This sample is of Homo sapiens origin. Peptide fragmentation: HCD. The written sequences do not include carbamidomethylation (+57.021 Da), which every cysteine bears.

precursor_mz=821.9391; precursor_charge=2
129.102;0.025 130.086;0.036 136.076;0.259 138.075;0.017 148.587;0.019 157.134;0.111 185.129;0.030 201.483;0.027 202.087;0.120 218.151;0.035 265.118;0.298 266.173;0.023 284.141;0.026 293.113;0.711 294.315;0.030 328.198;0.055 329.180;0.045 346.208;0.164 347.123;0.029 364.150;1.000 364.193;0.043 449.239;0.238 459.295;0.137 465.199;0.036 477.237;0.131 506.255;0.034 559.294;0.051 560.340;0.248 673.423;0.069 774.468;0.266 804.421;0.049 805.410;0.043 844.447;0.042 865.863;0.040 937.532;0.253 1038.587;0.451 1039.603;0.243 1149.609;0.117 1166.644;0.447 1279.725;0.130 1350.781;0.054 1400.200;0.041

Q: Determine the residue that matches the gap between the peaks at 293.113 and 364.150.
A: A difference of 71.037 is observed; it matches alanine (A), residue mass 71.037.

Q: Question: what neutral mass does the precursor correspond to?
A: Taking the proton mass 1.00728 off the m/z and then multiplying by 2 gives 1641.864 Da.

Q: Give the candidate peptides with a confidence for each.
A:
* YEAIQTYTLTIQAK (prob. 99%)

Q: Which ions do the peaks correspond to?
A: y(2) at 218.151, y(3) at 346.208, y(4) at 459.295, y(5) at 560.340, y(6) at 673.423, y(7) at 774.468, y(8) at 937.532, y(9) at 1038.587, y(10) at 1166.644, y(11) at 1279.725, y(12) at 1350.781, b(2) at 293.113, b(3) at 364.150, b(4) at 477.237, y(1)-H2O at 129.102, y(1)-NH3 at 130.086, y(3)-H2O at 328.198, y(3)-NH3 at 329.180, y(10)-NH3 at 1149.609, a(2) at 265.118, a(4) at 449.239, internal-AI-CO at 157.134, internal-AI at 185.129, imm(Y) at 136.076